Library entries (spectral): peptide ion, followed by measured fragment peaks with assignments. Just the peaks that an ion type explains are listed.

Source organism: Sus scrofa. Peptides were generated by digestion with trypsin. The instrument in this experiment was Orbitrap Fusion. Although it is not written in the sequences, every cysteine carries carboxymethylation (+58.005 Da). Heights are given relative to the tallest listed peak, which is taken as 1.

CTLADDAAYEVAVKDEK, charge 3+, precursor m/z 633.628
{157.133, 0.11} "int LA-CO"
{185.128, 0.09} "int LA"
{187.071, 0.06} "int AD"
{235.074, 0.63} "a2"
{245.059, 0.51} "b2-H2O"
{258.144, 0.22} "y2-H2O"
{263.069, 0.44} "b2"
{276.155, 0.33} "y2"
{300.154, 0.07} "int LAD"
{302.098, 0.22} "int ADD"
{358.144, 0.36} "b3-H2O"
{373.135, 0.16} "int ADDA"
{376.153, 0.11} "b3"
{391.181, 0.12} "y3"
{415.183, 0.10} "int LADD"
{519.276, 0.23} "y4"
{540.784, 0.06} "y9^2+"
{576.300, 0.11} "y10^2+"
{611.819, 0.16} "y11^2+"
{612.323, 0.16} "y11^2+ isotope"
{618.345, 0.16} "y5"
{669.335, 0.22} "y12^2+"
{689.382, 0.39} "y6"
{726.846, 0.59} "y13^2+"
{762.365, 1.00} "y14^2+"
{788.450, 0.35} "y7"
{818.907, 0.66} "y15^2+"
{869.424, 0.07} "y16^2+"
{917.492, 0.43} "y8"
{1063.529, 0.07} "y9-NH3"
{1080.557, 0.64} "y9"
{1151.592, 0.25} "y10"
{1222.622, 0.07} "y11"
Est. probability: 99%

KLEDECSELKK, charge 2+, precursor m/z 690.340
{129.102, 1.00} "y1-H2O"
{130.086, 0.13} "y1-NH3"
{147.112, 0.22} "y1"
{242.186, 0.16} "b2"
{275.207, 0.14} "y2"
{371.229, 0.12} "b3"
{388.292, 0.18} "y3"
{486.256, 0.17} "b4"
{487.692, 0.06} "b8-H2O^2+"
{626.296, 0.27} "y10^2+"
{681.830, 0.65} "precursor-NH3^2+"
{765.379, 0.14} "y6"
{894.431, 0.22} "y7"
{992.391, 0.31} "b8"
{1009.449, 0.41} "y8"
{1077.484, 0.09} "a9"
{1087.465, 0.09} "b9-H2O"
{1105.470, 0.55} "b9"
{1120.483, 0.09} "y9-H2O"
{1138.494, 0.70} "y9"
{1233.567, 0.22} "b10"
{1251.576, 0.60} "y10"
Est. probability: 99%